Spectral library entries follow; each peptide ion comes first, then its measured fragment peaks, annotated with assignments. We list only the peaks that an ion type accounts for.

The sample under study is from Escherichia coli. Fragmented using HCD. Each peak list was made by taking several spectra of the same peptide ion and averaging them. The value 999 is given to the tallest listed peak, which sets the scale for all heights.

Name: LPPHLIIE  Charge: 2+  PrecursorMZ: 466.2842
70.0661	530	P immonium
84.0454	55	E-H2O immonium
86.0974	999	L/I immonium
102.0558	55	E immonium
110.0720	53	H immonium
130.0506	83	y1-H2O
148.0611	259	y1
183.1503	82	a2
211.1449	133	b2
223.1562	72	internal HL-CO
251.1512	164	internal HL
261.1458	108	y2
279.6741	84	b5²⁺
308.1980	68	b3
348.2058	19	internal PHL
461.2889	271	internal PHLI
558.3407	28	b5
643.4328	34	a6
671.4256	173	b6
784.5114	20	b7
ID confidence: firm, 99%